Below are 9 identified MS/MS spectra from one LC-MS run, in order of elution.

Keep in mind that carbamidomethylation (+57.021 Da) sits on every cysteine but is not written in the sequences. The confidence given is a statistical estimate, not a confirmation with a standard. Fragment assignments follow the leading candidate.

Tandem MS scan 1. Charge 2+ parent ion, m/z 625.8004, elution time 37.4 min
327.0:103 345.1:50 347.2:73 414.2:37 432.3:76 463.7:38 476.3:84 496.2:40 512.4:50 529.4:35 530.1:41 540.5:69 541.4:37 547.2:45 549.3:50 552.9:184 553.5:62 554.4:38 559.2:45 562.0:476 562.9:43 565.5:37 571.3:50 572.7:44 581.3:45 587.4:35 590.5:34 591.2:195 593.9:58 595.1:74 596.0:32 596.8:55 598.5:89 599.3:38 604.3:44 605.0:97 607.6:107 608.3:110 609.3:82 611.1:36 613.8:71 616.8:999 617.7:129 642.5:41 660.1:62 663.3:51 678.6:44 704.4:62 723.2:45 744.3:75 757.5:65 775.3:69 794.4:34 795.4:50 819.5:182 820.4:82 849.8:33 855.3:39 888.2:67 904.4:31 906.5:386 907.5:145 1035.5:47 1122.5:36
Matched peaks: 347.2 is y3, 476.3 is y4, 591.2 is y5, 704.4 is y6, 819.5 is y7, 906.5 is y8, 1035.5 is y9, 1122.5 is y10, 562.0 is y10^2, 345.1 is b4, 432.3 is b5, 547.2 is b6, 775.3 is b8, 904.4 is b9, 552.9 is y10-H2O^2, 327.0 is b4-H2O, 414.2 is b5-H2O, 616.8 is precursor-H2O^2, 820.4 is y7 M+1, 907.5 is y8 M+1
Best hit: GASESDLDESLK, very high

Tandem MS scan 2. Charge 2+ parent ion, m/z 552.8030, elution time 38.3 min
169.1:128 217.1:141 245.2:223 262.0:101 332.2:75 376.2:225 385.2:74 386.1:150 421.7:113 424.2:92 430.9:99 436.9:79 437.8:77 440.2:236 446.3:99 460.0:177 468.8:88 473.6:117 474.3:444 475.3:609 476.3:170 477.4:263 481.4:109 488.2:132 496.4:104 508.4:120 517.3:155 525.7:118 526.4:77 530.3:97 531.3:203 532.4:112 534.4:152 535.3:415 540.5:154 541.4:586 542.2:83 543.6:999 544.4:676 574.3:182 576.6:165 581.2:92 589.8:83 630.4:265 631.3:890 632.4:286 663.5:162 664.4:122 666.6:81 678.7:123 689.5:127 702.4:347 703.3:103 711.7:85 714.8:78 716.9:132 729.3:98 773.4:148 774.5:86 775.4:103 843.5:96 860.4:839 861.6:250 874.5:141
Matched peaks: 262.0 is y2, 376.2 is y3, 475.3 is y4, 574.3 is y5, 631.3 is y6, 702.4 is y7, 773.4 is y8, 860.4 is y9, 430.9 is y9^2, 496.4 is y10^2, 245.2 is b2, 332.2 is b3, 474.3 is b5, 531.3 is b6, 630.4 is b7, 843.5 is b9, 385.2 is b4-H2O, 217.1 is a2, 543.6 is precursor-H2O^2, 476.3 is y4 M+1, 632.4 is y6 M+1, 703.3 is y7 M+1, 774.5 is y8 M+1, 861.6 is y9 M+1
Best hit: LMSAAGVVNSR, very high

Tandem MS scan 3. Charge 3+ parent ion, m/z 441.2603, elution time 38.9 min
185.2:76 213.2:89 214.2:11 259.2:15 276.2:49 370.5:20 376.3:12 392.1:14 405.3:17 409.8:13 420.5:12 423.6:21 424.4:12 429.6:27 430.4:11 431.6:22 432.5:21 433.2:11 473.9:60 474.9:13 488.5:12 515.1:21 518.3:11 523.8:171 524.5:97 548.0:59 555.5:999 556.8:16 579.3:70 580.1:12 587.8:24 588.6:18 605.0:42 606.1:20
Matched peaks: 473.9 is y9^2, 555.5 is y10^2, 605.0 is y11^2, 213.2 is b2, 185.2 is a2
Best hit: IVYGALDTVKSR, high

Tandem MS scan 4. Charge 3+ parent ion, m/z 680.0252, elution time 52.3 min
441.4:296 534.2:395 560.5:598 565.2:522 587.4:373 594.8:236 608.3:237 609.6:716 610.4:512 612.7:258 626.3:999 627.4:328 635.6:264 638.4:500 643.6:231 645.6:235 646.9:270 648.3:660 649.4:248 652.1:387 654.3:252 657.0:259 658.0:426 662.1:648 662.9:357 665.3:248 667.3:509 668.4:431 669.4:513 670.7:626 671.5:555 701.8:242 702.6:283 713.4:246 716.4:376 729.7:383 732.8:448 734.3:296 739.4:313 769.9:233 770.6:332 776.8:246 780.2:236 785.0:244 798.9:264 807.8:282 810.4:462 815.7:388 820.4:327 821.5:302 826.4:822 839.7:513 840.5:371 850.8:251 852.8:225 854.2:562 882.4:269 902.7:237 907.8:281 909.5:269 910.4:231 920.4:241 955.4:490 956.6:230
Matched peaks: 648.3 is y6, 820.4 is y8, 565.2 is y11^2, 646.9 is y12^2, 909.5 is b8, 560.5 is b10^2, 638.4 is b12^2, 649.4 is y6 M+1
Best hit: VHMAHIGYPLVGDPVYGGR, high

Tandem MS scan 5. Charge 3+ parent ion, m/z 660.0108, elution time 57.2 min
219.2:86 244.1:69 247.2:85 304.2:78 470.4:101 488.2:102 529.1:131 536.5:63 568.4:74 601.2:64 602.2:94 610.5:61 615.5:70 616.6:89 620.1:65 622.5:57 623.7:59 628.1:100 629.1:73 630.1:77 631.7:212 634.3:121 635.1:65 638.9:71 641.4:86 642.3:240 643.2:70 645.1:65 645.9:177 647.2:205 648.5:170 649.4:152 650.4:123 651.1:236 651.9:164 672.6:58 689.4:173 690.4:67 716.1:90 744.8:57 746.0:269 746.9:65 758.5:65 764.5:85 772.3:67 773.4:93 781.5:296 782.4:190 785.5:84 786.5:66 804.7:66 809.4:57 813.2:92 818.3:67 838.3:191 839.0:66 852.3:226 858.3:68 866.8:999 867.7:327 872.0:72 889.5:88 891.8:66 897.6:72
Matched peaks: 648.5 is y5, 631.7 is y11^2, 689.4 is y12^2, 746.0 is y13^2, 781.5 is y14^2, 866.8 is y16^2, 247.2 is b2, 488.2 is b5, 470.4 is b5-H2O, 219.2 is a2, 838.3 is y15^2 or b16^2
Best hit: FVGLALDLDNQSGKTDER, high

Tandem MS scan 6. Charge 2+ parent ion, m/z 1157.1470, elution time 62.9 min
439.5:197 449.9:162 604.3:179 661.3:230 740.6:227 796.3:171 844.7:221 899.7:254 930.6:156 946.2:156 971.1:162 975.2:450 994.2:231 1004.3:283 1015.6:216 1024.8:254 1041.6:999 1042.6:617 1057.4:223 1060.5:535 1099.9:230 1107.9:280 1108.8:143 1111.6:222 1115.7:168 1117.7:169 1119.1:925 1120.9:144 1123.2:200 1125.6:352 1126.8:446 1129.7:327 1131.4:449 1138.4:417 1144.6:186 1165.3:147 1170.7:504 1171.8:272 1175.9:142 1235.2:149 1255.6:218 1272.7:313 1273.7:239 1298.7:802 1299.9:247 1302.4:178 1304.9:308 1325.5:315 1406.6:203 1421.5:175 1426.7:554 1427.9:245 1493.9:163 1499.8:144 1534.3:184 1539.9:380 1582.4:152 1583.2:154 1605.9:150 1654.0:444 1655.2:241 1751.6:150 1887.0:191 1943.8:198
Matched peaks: 604.3 is y6, 661.3 is y7, 1041.6 is y11, 1170.7 is y12, 1298.7 is y13, 1426.7 is y14, 1539.9 is y15, 1654.0 is y16, 1015.6 is b9, 1272.7 is b11, 1125.6 is b10-H2O, 1255.6 is b11-NH3, 1115.7 is a10, 1042.6 is y11 M+1, 1171.8 is y12 M+1, 1273.7 is b11 M+1, 1299.9 is y13 M+1
Best hit: FVGQLDNLKQEPVLAGAITGSR, high

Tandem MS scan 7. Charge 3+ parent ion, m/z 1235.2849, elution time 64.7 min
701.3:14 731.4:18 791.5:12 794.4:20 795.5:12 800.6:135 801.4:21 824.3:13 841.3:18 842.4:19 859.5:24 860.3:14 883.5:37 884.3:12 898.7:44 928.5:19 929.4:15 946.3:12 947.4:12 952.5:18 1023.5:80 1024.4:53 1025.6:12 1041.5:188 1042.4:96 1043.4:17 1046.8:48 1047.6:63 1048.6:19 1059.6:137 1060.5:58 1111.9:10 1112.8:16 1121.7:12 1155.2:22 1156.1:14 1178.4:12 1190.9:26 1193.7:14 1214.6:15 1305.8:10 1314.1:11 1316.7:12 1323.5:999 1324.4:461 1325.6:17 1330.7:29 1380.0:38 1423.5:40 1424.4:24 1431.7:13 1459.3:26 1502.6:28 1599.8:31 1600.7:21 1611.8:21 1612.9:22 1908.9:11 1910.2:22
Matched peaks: 1330.7 is y13, 1599.8 is y16, 800.6 is y16^2, 1155.2 is y23^2, 1190.9 is y24^2, 1323.5 is y27^2, 1380.0 is y28^2, 1423.5 is y29^2, 859.5 is b9, 1059.6 is b11, 1611.8 is b17, 1041.5 is b11-H2O, 860.3 is b9 M+1, 1042.4 is b11-H2O M+1, 1060.5 is b11 M+1, 1600.7 is y16 M+1, 1612.9 is b17 M+1
Best hit: QAEETAASASLPPAASEPSLPVPATPSAQSEPEKDSGV, high

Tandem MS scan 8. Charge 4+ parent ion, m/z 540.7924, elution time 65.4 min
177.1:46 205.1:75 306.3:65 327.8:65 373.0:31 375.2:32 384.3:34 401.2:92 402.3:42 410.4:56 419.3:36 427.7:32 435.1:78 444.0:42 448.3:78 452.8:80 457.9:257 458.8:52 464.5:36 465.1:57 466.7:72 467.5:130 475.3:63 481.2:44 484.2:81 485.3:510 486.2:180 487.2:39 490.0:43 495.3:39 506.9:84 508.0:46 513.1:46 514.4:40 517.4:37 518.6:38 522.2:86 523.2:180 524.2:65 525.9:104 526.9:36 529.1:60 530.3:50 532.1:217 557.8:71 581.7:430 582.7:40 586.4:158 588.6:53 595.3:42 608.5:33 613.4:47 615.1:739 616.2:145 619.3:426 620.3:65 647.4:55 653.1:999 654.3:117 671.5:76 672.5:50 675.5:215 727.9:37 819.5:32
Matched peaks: 517.4 is y4, 484.2 is y8^2, 557.8 is y9^2, 586.4 is y10^2, 615.1 is y11^2, 671.5 is y12^2, 581.7 is y15^3, 619.3 is y16^3, 653.1 is y17^3, 205.1 is b2, 306.3 is b3, 419.3 is b4, 819.5 is b7, 401.2 is b4-H2O, 177.1 is a2
Best hit: GFTLDRELGGFVLTHDNLR, very high

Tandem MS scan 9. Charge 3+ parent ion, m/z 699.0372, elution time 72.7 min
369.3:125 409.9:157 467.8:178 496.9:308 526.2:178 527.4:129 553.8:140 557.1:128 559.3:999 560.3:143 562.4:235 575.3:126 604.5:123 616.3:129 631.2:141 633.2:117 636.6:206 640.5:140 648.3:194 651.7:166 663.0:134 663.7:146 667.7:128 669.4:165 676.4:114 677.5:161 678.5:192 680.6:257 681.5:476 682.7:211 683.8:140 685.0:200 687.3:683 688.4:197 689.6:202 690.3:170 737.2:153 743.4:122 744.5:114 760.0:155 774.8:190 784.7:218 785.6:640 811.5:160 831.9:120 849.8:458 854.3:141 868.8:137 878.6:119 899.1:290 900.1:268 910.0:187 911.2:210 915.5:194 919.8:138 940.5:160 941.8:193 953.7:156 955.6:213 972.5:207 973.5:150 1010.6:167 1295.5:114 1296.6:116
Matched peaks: 559.3 is y5, 687.3 is y6, 915.5 is y8, 972.5 is y9, 1010.6 is b10, 562.4 is b11^2, 1295.5 is b13, 648.3 is b13^2, 496.9 is b10-H2O^2, 560.3 is y5 M+1, 688.4 is y6 M+1, 973.5 is y9 M+1, 1296.6 is b13 M+1
Best hit: VAAVDDPQTLLGDLQPTGER, high

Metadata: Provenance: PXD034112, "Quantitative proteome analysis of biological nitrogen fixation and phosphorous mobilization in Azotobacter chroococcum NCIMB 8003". The proteins were cleaved with trypsin. The instrument in this experiment was Orbitrap Fusion; ions were fragmented by CID. Expect fragment mass errors of up to 0.5 m/z.